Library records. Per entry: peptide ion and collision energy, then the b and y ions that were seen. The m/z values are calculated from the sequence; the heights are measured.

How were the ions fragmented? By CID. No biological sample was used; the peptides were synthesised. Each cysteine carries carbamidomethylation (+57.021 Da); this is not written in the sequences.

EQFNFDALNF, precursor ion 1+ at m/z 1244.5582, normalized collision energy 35
666.288|8.0 (b5)
726.346|8.0 (y6)
781.315|11.0 (b6)
840.389|4.0 (y7)
852.352|25.0 (b7)
965.436|100.0 (b8)
987.457|15.0 (y8)
1079.479|63.0 (b9)

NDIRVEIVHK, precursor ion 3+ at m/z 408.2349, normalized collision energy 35
147.113|2.0 (y1)
230.077|14.0 (b2)
248.666|7.0 (y4++)
284.172|2.0 (y2)
343.161|3.0 (b3)
362.721|2.0 (y6++)
364.190|7.0 (b6++)
383.240|26.0 (y3)
440.772|11.0 (y7++)
496.324|10.0 (y4)
497.314|100.0 (y8++)
499.262|2.0 (b4)
538.796|6.0 (b9++)
554.827|34.0 (y9++)
625.367|2.0 (y5)
727.373|2.0 (b6)

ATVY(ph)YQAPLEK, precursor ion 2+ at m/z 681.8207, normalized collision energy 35
272.160|2.0 (b3)
276.155|2.0 (y2)
343.198|4.0 (y6++)
389.239|1.0 (y3)
486.292|73.0 (y4)
515.190|17.0 (b4)
546.244|1.0 (y8++)
557.329|49.0 (y5)
595.778|100.0 (y9++)
646.302|9.0 (y10++)
806.312|25.0 (b6)
848.451|43.0 (y7)
877.349|36.0 (b7)
1087.486|4.0 (b9)
1091.481|48.0 (y8)
1190.549|11.0 (y9)
1216.529|16.0 (b10)

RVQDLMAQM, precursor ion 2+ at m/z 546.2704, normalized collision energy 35
256.177|1.0 (b2)
278.117|19.0 (y2)
349.154|29.0 (y3)
372.197|5.0 (b6++)
384.235|8.0 (b3)
407.716|66.0 (b7++)
471.745|92.0 (b8++)
480.194|24.0 (y4)
499.262|7.0 (b4)
593.279|3.0 (y5)
612.346|38.0 (b5)
708.305|64.0 (y6)
743.387|100.0 (b6)
814.424|54.0 (b7)
942.483|53.0 (b8)